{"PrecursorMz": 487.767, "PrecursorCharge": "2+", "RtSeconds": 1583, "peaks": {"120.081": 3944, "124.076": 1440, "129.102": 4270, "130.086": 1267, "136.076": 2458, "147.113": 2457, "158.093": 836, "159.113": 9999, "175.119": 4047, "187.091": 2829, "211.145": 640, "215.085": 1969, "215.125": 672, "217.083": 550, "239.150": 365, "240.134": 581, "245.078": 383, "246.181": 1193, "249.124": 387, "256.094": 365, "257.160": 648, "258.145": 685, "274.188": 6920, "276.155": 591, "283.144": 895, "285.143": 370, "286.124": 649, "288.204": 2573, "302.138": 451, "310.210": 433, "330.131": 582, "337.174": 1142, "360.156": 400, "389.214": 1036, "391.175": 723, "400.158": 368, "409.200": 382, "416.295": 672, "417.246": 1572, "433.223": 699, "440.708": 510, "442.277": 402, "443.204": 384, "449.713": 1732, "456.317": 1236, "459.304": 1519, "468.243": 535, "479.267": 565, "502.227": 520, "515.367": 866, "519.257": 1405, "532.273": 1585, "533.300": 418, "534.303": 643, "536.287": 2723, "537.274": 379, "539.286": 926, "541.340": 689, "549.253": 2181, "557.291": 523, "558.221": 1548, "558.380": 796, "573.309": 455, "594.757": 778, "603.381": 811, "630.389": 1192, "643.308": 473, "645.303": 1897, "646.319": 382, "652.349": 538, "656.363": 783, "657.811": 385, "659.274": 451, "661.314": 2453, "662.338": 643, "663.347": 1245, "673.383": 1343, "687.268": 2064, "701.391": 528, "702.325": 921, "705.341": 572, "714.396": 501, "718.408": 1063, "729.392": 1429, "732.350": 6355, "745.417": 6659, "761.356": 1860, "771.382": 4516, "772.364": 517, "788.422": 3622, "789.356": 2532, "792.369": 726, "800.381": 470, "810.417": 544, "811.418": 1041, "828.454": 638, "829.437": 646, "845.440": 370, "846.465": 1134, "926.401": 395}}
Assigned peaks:
| m/z | ion |
|---|---|
| 175.119 | y1 |
| 288.204 | y2 |
| 532.273 | y4 |
| 417.246 | y3 |
| 158.093 | y1-NH3 |
| 646.319 | y5 |
Candidate peptides:
- KTVNDELR: high
Modified residues: none
Chemical formula: C40H71N13O15
Share of listed intensity explained: 8%
Bonds covered: 5 of 7
Protein's organism: Mus musculus
Order not shown by the fragments: K1-V3

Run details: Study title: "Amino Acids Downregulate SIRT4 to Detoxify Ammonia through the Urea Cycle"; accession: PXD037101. The sample is from Mus musculus. Recorded for this sample: material: liver; extract: carbamyl-lysine peptide immunoenrichment. The peptides come from proteins digested with trypsin. Spectra were recorded on Orbitrap Fusion Lumos using HCD fragmentation.